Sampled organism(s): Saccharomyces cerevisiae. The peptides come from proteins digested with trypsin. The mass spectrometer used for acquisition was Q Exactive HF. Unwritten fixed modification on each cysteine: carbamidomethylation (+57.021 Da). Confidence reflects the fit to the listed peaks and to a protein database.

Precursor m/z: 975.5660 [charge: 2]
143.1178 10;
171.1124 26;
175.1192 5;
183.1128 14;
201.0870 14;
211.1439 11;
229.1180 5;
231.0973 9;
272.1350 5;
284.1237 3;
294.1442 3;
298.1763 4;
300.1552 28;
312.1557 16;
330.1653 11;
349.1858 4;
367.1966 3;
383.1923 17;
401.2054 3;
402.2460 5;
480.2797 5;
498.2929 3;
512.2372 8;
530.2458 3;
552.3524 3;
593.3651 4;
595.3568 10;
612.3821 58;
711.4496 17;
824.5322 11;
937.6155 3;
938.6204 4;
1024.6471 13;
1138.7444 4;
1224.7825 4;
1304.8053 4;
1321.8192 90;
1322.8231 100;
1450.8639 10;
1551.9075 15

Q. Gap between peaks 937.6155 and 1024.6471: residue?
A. The observed gap, 87.0316, agrees with the residue mass of serine (S), 87.0320.

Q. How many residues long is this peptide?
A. 18 residues long.

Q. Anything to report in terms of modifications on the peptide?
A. Negative.

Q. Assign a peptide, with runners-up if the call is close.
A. VAEVTEPSLSLLVPILNR (0.99)

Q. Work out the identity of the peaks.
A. 143.1178 a2+, 171.1124 b2+, 175.1192 y1+, 201.0870 int AE, 211.1439 int PI, 229.1180 int EV, 231.0973 int TE, 272.1350 y2-NH3+, 298.1763 int PSL, 300.1552 b3+, 312.1557 int EVT-H2O, 330.1653 int EVT, 401.2054 int AEVT, 402.2460 y3+, 498.2929 int PSLSL, 595.3568 y5-NH3+, 612.3821 y5+, 711.4496 y6+, 824.5322 y7+, 937.6155 y8+, 1024.6471 y9+, 1321.8192 y12+, 1322.8231 y12+ isotope, 1450.8639 y13+, 1551.9075 y14+

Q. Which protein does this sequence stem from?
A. [NU+] prion formation protein 1 (NEW1, Q08972), residues 375 to 392.

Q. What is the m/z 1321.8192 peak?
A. mz=1321.8192; ion=y12+; description=the last 12 residues (PSLSLLVPILNR), charge 1+